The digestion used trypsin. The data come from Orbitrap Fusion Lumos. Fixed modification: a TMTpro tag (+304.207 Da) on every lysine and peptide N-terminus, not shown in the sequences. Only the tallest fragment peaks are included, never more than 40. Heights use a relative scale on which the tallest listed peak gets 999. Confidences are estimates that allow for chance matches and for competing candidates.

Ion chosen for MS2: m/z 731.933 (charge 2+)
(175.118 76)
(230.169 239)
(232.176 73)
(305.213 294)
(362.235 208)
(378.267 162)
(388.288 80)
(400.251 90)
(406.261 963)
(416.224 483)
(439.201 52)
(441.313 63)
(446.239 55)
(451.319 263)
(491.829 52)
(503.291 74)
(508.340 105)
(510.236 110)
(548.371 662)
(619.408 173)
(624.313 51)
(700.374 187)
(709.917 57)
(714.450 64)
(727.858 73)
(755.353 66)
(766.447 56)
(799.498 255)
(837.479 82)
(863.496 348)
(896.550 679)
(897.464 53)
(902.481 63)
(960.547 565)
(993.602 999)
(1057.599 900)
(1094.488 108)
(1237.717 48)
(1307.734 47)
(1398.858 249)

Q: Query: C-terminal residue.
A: Lysine, written K.

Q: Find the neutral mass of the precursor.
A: It comes to 1461.851 Da, via (m/z − 1.00728) × 2.

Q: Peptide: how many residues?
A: 8 residues in total.

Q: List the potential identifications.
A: TPPPM[+15.9949]APK - very high, 99%

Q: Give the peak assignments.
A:
305.21,cleaved tag
378.27,a1
406.26,b1
439.20,internal PPPM[+15.9949]
451.32,y1
510.24,internal PPPM[+15.9949]A
548.37,y2
619.41,y3
766.45,y4
799.50,y5-64
863.50,y5
896.55,y6-64
960.55,y6
993.60,y7-64
1057.60,y7

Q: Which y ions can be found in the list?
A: y1, y2, y3, y4, y5, y6 and y7.

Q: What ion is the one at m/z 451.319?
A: You are looking at y1 at m/z 451.319, which corresponds to the last residue (K), charge 1+.

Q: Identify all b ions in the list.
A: b1.